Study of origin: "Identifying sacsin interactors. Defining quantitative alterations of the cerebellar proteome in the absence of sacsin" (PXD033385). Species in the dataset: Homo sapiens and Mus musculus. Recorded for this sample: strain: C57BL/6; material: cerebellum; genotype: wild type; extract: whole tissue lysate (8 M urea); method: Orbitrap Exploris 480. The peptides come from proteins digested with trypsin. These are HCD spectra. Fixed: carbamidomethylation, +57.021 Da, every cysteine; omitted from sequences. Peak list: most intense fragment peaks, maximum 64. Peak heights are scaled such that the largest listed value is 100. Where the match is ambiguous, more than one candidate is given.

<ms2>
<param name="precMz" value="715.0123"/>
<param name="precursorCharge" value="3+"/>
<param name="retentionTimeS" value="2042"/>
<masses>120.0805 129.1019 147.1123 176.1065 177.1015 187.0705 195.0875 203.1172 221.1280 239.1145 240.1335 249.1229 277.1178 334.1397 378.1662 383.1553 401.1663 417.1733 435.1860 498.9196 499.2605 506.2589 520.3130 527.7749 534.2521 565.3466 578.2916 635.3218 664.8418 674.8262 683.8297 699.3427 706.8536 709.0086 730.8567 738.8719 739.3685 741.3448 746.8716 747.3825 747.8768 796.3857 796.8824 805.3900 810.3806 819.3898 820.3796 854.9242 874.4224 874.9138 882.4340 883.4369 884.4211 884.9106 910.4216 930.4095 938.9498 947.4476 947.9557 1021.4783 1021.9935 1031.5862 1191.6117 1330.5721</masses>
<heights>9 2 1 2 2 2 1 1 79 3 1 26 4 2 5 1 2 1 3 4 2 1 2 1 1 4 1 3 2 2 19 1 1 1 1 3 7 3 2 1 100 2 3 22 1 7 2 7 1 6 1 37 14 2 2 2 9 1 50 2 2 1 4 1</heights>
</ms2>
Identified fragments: 147.1123 = y1+ +K, 565.3466 = y4+ +VYR, 527.7749 = y8++, 635.3218 = y10++ +NT, 699.3427 = y11++ +Q, 747.8768 = y12++ +P, 805.3900 = y13++ +D, 854.9242 = y14++ +V, 883.4369 = y15++ +G, 947.9557 = y16++ +E, 1021.4783 = y17++ +F, 249.1229 = b2+ +TF, 378.1662 = b3+ +E, 435.1860 = b4+ +G, 534.2521 = b5+ +V, 129.1019 = y1-H2O+, 738.8719 = y12-H2O++, 739.3685 = y12-NH3++, 796.3857 = y13-H2O++, 796.8824 = y13-NH3++, 874.4224 = y15-H2O++, 874.9138 = y15-NH3++, 938.9498 = y16-H2O++, 417.1733 = b4-H2O+, 221.1280 = a2+, 506.2589 = a5+, 709.0086 = parent-H2O+++, 187.0705 = EG internal, 277.1178 = FE internal, 334.1397 = FEG internal, 401.1663 = EGVD internal, 120.0805 = imm F
Match: TFEGVDPQNTSMRDVYRK
Estimated confidence: 99%
Not ruled out: none
Modified residues: none
Chemical formula: C91H143N27O31S
Calculated monoisotopic mass: 2142.0164 Da
Intensity explained: 81%
Bonds covered: 11 of 17
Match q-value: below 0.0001
Protein match: Rab GDP dissociation inhibitor alpha (Gdi1, P50396)
Organism: Mus musculus
Order taken from the database: N9-T10, S11-D14, V15-R17